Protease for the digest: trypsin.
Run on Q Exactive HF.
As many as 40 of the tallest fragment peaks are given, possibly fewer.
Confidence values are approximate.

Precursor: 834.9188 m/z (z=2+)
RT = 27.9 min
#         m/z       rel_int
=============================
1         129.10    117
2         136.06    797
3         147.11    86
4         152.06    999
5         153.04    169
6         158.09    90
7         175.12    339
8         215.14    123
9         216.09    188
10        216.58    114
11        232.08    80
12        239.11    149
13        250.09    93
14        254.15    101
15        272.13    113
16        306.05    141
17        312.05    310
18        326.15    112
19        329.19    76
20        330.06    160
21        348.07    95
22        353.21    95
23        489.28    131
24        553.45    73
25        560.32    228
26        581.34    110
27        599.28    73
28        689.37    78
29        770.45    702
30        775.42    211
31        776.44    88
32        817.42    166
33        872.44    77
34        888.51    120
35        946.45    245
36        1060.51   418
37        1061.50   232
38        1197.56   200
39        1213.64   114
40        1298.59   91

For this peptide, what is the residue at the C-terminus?
Residue: arginine (R).

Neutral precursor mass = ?
With 1.00728 as the proton mass, (m/z − 1.00728) × 2 = 1667.823 Da.

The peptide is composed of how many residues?
Peptide length = 15 residues.

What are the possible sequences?
1. VGITTHNEQEASLNR [confident]

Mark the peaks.
a2 129.10 | y1-NH3 158.09 | y1 175.12 | y2-NH3 272.13 | b4-H2O 353.21 | y4 489.28 | y5 560.32 | y10^2+ 599.28 | y6 689.37 | y7 817.42 | y8 946.45 | y9 1060.51 | y10 1197.56 | y11 1298.59

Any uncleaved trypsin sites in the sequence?
Missed cleavages: none.

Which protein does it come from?
Aga operon transcriptional repressor (DeoR-family transcriptional regulator) (agaR, B4F1F1, Proteus mirabilis), residues 181 to 195.